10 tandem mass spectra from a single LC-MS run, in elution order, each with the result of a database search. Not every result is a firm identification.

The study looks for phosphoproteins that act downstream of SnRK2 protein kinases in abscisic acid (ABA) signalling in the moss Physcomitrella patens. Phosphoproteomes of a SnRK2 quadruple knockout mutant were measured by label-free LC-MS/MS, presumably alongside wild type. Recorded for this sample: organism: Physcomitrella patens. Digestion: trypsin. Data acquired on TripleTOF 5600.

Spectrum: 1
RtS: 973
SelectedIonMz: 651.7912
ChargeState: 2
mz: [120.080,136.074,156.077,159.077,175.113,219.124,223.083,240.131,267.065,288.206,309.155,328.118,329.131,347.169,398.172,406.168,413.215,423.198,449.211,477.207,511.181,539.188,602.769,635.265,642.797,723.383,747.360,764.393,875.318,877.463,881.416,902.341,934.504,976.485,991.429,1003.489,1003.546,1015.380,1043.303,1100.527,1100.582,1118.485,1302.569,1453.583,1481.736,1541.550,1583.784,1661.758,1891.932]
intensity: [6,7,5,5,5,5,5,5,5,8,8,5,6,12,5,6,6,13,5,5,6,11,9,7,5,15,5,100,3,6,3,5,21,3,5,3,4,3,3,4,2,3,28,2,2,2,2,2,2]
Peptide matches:
- NS[Phospho]SGLPSYEIR - weak, 50%
- NSS[Phospho]GLPSYEIR - weak, 40%
The peaks do not settle the modification site.
Peak labels, assuming the first: 136.074: imm(Y) | 288.206: y2 | 539.188: b5 | 642.797: precursor-H2O 2+ | 747.360: y6-NH3 | 764.393: y6 | 934.504: y8 | 1015.380: b9 | 1302.569: precursor

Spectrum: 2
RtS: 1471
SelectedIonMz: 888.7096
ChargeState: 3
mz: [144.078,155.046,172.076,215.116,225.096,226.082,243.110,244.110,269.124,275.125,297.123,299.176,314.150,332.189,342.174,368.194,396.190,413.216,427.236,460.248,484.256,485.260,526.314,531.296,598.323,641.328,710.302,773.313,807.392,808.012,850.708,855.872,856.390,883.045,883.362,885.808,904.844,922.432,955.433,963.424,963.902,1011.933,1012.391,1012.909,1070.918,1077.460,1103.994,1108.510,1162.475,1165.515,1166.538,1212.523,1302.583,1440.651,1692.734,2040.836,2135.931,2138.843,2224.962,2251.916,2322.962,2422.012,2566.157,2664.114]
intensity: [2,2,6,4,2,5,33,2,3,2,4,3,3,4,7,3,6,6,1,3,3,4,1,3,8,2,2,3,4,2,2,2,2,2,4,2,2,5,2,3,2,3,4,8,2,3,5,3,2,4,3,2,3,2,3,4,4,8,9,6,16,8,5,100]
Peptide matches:
- NGAVAIDSQS[Phospho]SDHHGWDFEAQNAK - weak, 50%
- NGAVAIDSQSS[Phospho]DHHGWDFEAQNAK - weak, 45%
The peaks do not settle the modification site.
Peak labels, assuming the first: 144.078: a2 | 155.046: b2-NH3 | 215.116: a3 | 225.096: b3-H2O | 226.082: b3-NH3 | 243.110: b3 | 244.110: internal GW | 275.125: internal HH | 332.189: y3 | 342.174: b4 | 396.190: b5-NH3 | 413.216: b5 | 460.248: y4 | 531.296: y5 | 641.328: b7 | 807.392: y7 | 808.012: y21 3+ | 855.872: y15-H3PO4 2+ | 883.045: precursor-NH3 3+ | 904.844: y15 2+ | 922.432: y8 | 963.424: y17-H3PO4 2+ | 1012.391: y17 2+ | 1077.460: y19-H3PO4 2+ | 1108.510: y9 | 1165.515: y10 | 1302.583: y11 | 2040.836: y18-H3PO4 | 2138.843: y18 | 2224.962: y20-H3PO4 | 2251.916: y19 | 2322.962: y20 | 2422.012: y21 | 2664.114: precursor

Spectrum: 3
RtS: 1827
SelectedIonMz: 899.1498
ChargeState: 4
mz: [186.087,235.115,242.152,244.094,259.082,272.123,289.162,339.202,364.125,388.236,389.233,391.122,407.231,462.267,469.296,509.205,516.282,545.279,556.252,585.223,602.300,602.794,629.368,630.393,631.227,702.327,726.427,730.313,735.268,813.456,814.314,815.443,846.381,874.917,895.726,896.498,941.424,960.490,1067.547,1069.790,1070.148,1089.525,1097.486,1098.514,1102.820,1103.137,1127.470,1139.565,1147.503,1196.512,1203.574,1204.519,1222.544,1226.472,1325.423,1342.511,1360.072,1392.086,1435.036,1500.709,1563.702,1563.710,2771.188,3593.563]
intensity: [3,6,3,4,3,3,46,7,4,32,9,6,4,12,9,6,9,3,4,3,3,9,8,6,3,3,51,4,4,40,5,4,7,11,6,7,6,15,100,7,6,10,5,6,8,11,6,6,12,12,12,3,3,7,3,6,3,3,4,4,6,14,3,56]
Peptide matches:
- LQARPEVSADPHM[Oxidation]DPGYES[Phospho]DVNEM[Oxidation]SPLQVGGR - strong, 90%
Peak labels: 242.152: b2 | 244.094: internal NE | 289.162: y3 | 339.202: internal PLQ | 388.236: y4 | 407.231: y8 2+ | 469.296: b4 | 516.282: y5 | 545.279: y10 2+ | 602.300: y11 2+ | 629.368: y6 | 726.427: y7 | 813.456: y8 | 896.498: y9-CH4SO | 960.490: y9 | 1067.547: b10 | 1089.525: y10 | 1097.486: b20-H3PO4 2+ | 1203.574: y11 | 1563.710: b14 | 3593.563: precursor

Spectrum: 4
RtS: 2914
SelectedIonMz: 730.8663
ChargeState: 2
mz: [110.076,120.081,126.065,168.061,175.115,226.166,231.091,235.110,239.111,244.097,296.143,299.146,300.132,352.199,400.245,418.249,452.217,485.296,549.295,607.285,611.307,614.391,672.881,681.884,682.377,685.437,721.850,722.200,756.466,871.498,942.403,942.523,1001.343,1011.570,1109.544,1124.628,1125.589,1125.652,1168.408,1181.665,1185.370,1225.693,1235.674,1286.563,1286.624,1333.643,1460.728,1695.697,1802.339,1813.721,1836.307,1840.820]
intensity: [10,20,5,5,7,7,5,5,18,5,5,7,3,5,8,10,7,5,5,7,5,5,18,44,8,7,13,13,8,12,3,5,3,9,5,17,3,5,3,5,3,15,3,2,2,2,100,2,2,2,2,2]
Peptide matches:
- HTLS[Phospho]ADAAILNVR - very strong, 99%
Peak labels: 239.111: b2 | 352.199: b3 | 607.285: b6-H3PO4 | 614.391: y5 | 681.884: precursor-H3PO4 2+ | 685.437: y6 | 721.850: precursor-H2O 2+ | 756.466: y7 | 871.498: y8 | 942.403: b9-H2O | 942.523: y9 | 1011.570: y10-H3PO4 | 1109.544: y10 | 1124.628: y11-H3PO4 | 1225.693: y12-H3PO4 | 1286.624: b12 | 1460.728: precursor

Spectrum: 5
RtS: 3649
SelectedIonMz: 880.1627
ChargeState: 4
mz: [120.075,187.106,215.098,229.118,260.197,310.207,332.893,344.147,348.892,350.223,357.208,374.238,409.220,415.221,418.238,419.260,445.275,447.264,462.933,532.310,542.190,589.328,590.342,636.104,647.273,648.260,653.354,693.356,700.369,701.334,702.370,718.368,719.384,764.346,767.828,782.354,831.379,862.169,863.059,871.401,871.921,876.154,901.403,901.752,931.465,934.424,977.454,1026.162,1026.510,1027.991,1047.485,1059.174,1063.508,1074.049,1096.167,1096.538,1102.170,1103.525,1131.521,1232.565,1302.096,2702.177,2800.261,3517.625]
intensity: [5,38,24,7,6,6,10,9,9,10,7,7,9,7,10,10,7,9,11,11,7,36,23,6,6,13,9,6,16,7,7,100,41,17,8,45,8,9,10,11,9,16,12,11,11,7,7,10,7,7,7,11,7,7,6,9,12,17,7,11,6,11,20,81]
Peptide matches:
- DVEPLVHLHGS[Phospho]NSLEGHGLDVEGDNVEGSANLK - weak, 45%
- DVEPLVHLHGSNS[Phospho]LEGHGLDVEGDNVEGSANLK - weak, 40%
The peaks do not settle the modification site.
Peak labels, assuming the first: 187.106: a2 | 260.197: y2 | 344.147: b3 | 357.208: y3-NH3 | 374.238: y3 | 409.220: y8 2+ | 445.275: y4 | 532.310: y5 | 589.328: y6 | 653.354: b6 | 700.369: y7-H2O | 701.334: y7-NH3 | 718.368: y7 | 863.059: b24 3+ | 1103.525: y11 | 1232.565: y12 | 1302.096: b25-H3PO4 2+ | 2800.261: b26 | 3517.625: precursor

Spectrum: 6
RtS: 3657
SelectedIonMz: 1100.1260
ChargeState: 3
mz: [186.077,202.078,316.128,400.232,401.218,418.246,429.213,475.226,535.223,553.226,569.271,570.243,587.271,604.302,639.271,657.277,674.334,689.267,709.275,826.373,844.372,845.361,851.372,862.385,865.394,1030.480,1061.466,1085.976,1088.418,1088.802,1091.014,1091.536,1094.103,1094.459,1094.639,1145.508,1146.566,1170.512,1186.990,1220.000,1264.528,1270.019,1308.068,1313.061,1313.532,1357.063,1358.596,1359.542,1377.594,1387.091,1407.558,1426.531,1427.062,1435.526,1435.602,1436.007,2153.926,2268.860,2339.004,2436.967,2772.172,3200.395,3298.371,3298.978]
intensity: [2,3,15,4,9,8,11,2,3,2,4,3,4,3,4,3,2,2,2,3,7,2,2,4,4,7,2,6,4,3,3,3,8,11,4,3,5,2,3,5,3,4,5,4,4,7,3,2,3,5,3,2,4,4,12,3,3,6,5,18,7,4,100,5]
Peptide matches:
- SNNIGTSSTPAPYM[Oxidation]EGNSDDVS[Phospho]LNFEHYR - moderate, 80%
- SNNIGTSSTPAPYM[Oxidation]EGNS[Phospho]DDVSLNFEHYR - very weak, 5%
The peaks do not settle the modification site.
Peak labels, assuming the first: 316.128: b3 | 429.213: b4 | 569.271: b6-H2O | 570.243: b6-NH3 | 587.271: b6 | 657.277: b7-NH3 | 844.372: b9-H2O | 845.361: b9-NH3 | 862.385: b9 | 865.394: y6 | 1030.480: b11 | 1085.976: y18-H3PO4 2+ | 1094.103: precursor-H2O 3+ | 1094.459: precursor-NH3 3+ | 1146.566: y9-H3PO4 | 1427.062: y25-NH3 2+ | 1435.602: y25 2+ | 2153.926: b21 | 2268.860: y18 | 2339.004: y20-H3PO4 | 2436.967: y20 | 2772.172: y25-H3PO4 | 3298.371: precursor

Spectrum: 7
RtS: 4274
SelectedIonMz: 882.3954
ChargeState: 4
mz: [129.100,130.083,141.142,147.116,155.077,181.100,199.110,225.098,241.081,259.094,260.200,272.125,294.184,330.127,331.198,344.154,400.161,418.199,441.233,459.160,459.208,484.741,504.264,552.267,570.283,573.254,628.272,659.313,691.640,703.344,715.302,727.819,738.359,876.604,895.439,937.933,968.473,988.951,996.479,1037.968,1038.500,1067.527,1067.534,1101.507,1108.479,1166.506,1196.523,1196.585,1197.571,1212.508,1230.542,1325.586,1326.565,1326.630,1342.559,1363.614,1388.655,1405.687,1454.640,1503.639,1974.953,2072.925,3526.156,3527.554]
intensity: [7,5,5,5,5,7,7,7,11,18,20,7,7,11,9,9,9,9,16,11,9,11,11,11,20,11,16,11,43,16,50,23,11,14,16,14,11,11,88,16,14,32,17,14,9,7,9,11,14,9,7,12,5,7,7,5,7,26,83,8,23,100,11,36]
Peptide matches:
- DLDFHSPAIAEEEPTIEEPAAEAAAS[Phospho]NHEDLK - strong, 90%
Peak labels: 225.098: internal HS | 241.081: internal EE-H2O | 259.094: internal EE | 260.200: y2 | 272.125: internal AAE | 330.127: internal AEE | 400.161: internal DFH | 441.233: internal EPTI | 504.264: y4 | 628.272: b5 | 691.640: y19 3+ | 703.344: y14-H3PO4 2+ | 715.302: b6 | 727.819: b13 2+ | 895.439: y8-H3PO4 | 996.479: b9 | 1067.527: b10 | 1196.523: b22 2+ | 1230.542: y22 2+ | 1325.586: b12 | 1405.687: y14-H3PO4 | 1454.640: b13 | 1503.639: y14 | 1974.953: y19-H3PO4 | 2072.925: y19

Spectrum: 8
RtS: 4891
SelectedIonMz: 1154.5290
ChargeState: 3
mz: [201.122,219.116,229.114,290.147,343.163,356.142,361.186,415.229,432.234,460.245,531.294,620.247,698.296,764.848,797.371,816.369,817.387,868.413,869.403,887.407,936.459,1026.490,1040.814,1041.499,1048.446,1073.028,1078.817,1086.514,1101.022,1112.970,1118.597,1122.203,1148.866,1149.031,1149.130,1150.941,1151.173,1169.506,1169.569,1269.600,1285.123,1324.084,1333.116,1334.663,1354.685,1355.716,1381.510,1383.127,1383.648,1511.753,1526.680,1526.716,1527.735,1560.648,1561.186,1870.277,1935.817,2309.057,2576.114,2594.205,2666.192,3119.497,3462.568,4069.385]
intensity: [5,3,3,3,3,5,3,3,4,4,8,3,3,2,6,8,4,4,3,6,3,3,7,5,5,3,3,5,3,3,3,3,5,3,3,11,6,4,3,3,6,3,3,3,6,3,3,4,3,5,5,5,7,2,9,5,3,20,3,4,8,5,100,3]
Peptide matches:
- DINPEEVAGTVLEGSS[Phospho]EKPGSGAAAQAPVSQDDR - weak, 40%
- DINPEEVAGTVLEGS[Phospho]SEKPGSGAAAQAPVSQDDR - very weak, 35%
- DINPEEVAGTVLEGSSEKPGSGAAAQAPVS[Phospho]QDDR - very weak, 5%
- something else - very weak, 20%
The peaks do not settle the modification site.
Peak labels, assuming the first: 201.122: a2 | 229.114: b2 | 290.147: y2 | 343.163: b3 | 698.296: b6 | 797.371: b7 | 816.369: y7 | 868.413: b8 | 869.403: y8-H2O | 887.407: y8 | 1026.490: b10 | 1086.514: y10 | 1148.866: precursor-NH3 3+ | 1169.569: y24-H3PO4 2+ | 1324.084: y27-H2O 2+ | 1333.116: y27 2+ | 1526.716: y16 | 2576.114: y26-H2O | 2594.205: y26

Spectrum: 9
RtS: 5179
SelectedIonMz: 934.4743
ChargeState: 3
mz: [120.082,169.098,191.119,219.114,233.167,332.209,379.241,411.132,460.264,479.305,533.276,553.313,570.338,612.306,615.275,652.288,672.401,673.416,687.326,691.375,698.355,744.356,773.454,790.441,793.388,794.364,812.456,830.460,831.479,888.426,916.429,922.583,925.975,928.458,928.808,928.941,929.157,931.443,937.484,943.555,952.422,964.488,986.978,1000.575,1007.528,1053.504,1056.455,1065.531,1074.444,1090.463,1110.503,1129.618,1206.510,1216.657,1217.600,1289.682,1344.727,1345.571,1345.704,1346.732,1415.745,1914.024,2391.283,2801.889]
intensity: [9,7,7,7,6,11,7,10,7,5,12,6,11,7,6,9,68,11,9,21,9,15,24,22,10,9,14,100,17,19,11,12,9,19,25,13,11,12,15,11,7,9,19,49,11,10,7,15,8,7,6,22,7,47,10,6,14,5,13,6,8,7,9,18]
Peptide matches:
- S[Phospho]KDPPAIVGGSPSLAGASEGLGTPSLSLR - strong, 90%
Peak labels: 169.098: internal PA | 411.132: b3 | 672.401: y6 | 691.375: b7-H3PO4 | 773.454: y7 | 790.441: b8-H3PO4 | 793.388: b17 2+ | 812.456: y8-H2O | 830.460: y8 | 888.426: b8 | 928.458: precursor-H2O 3+ | 928.808: precursor-NH3 3+ | 937.484: b21-H3PO4 2+ | 943.555: y9 | 1000.575: y10 | 1065.531: b23 2+ | 1129.618: y11 | 1216.657: y12 | 1344.727: y14 | 1415.745: y15 | 1914.024: y21 | 2391.283: y26

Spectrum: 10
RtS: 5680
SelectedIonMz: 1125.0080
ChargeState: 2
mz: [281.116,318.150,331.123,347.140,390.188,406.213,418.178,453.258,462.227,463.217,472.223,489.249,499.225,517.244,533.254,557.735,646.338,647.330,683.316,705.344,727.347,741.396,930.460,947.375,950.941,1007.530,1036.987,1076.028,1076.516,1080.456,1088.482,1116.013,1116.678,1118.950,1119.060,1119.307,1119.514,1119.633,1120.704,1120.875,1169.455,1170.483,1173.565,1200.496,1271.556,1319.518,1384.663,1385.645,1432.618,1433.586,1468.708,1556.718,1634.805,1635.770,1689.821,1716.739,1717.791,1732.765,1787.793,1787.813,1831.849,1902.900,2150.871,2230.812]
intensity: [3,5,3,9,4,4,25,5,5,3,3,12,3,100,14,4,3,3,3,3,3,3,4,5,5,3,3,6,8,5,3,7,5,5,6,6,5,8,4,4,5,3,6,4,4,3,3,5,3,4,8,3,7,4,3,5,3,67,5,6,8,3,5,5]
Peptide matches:
- M[Oxidation]AQAVPS[Phospho]PPTDQLGNLAIGDSA - strong, 85%
- something else - very weak, 15%
Peak labels: 331.123: y4-H2O | 347.140: b3 | 418.178: b4 | 462.227: y5 | 489.249: a5 | 499.225: b5-H2O | 517.244: b5 | 533.254: y6 | 646.338: y7 | 683.316: b7-H3PO4 | 1076.028: precursor-H3PO4 2+ | 1116.013: precursor-H2O 2+ | 1173.565: y12 | 1319.518: b12 | 1432.618: b13 | 1468.708: y15 | 1634.805: y17-H3PO4 | 1689.821: b17-H3PO4 | 1716.739: b16 | 1732.765: y17 | 1787.813: b17 | 1831.849: y18 | 1902.900: y19